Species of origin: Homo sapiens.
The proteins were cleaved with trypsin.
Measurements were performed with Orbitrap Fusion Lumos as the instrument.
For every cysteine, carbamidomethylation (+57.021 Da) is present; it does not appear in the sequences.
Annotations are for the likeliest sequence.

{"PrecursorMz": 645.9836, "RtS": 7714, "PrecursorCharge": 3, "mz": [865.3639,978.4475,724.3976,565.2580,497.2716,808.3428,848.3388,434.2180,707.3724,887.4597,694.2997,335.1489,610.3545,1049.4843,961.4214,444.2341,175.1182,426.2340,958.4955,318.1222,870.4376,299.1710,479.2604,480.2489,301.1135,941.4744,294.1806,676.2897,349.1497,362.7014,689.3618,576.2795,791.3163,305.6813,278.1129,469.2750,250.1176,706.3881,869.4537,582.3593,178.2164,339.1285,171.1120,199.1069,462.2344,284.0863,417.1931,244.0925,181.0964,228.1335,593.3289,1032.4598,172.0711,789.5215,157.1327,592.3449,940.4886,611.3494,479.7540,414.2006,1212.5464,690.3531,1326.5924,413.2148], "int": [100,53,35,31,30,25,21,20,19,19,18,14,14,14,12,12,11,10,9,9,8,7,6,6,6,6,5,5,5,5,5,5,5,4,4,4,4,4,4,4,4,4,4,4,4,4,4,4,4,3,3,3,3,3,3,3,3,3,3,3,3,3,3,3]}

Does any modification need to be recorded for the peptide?
No.

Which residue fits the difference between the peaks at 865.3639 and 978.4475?
The spacing of 113.0836 matches leucine or isoleucine (L/I), whose residue mass is 113.0841.

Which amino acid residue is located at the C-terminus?
R, that is, arginine.

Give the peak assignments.
175.1182 (y1 +R), 335.1489 (y2 +C), 434.2180 (y3 +V), 565.2580 (y4 +M), 694.2997 (y5 +E), 808.3428 (y6 +N), 865.3639 (y7 +G), 978.4475 (y8 +L), 1049.4843 (y9 +A), 1212.5464 (y10 +Y), 1326.5924 (y11 +N), 199.1069 (b2 +PT), 426.2340 (b4 +IN), 497.2716 (b5 +A), 610.3545 (b6 +I), 724.3976 (b7 +N), 887.4597 (b8 +Y), 958.4955 (b9 +A), 318.1222 (y2-NH3), 417.1931 (y3-NH3), 676.2897 (y5-H2O), 791.3163 (y6-NH3), 848.3388 (y7-NH3), 961.4214 (y8-NH3), 1032.4598 (y9-NH3), 181.0964 (b2-H2O), 294.1806 (b3-H2O), 479.2604 (b5-H2O), 480.2489 (b5-NH3), 592.3449 (b6-H2O), 593.3289 (b6-NH3), 706.3881 (b7-H2O), 707.3724 (b7-NH3), 869.4537 (b8-H2O), 870.4376 (b8-NH3), 940.4886 (b9-H2O), 941.4744 (b9-NH3), 171.1120 (a2), 469.2750 (a5), 582.3593 (a6), 172.0711 (internal-GN), 228.1335 (internal-IN), 244.0925 (internal-NE), 250.1176 (internal-NY-CO), 278.1129 (internal-NY), 299.1710 (internal-INA), 301.1135 (internal-GNE), 349.1497 (internal-NYA), 413.2148 (internal-NAIN), 414.2006 (internal-LGNE), 462.2344 (internal-AINY)

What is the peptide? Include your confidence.
PTINAINYALGNEMVCR
How sure: high, 99%

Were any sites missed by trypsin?
There are none.